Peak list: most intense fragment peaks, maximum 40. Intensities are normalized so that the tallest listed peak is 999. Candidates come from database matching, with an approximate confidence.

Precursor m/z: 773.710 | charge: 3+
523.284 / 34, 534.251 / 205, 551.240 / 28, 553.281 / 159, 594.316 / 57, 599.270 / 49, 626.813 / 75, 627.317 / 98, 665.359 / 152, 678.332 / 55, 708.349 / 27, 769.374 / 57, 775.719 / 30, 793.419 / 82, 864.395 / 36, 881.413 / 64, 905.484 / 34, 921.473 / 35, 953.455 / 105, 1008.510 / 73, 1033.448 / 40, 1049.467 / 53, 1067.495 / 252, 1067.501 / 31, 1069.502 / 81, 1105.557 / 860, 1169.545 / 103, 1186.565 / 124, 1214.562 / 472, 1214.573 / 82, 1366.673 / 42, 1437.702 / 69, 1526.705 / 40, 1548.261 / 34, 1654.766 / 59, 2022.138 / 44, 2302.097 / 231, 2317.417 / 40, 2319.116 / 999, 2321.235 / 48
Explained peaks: 523.284 y5; 594.316 y6 +A; 665.359 y7 +A; 793.419 y8 +Q; 921.473 y9 +Q; 1008.510 y10 +S; 1105.557 y11 +P; 553.281 y11²⁺; 626.813 y12²⁺ +F; 1366.673 y13 +N; 1437.702 y14 +A; 678.332 b7; 953.455 b10 +GFA; 1067.501 b11 +N; 534.251 b11²⁺; 1214.573 b12 +F; 1526.705 b15 +PSQ; 1654.766 b16 +Q; 864.395 b9-H2O; 599.270 b12-NH3²⁺; 1186.565 a12; 2319.116 precursor; 627.317 y12²⁺ 13C
Top candidate: LGNHQGAGFANFPSQQAASAFAK - 99%
Calculated monoisotopic mass: 2318.1192 Da
Cleavages seen: 11 of 22
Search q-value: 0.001
Precursor neutral mass: 2318.108 Da
Residues whose order the peaks leave open: L1-A7, G8-F9, S19-K23

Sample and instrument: enzyme=trypsin. Note that the data were acquired on timsTOF Pro with CID fragmentation.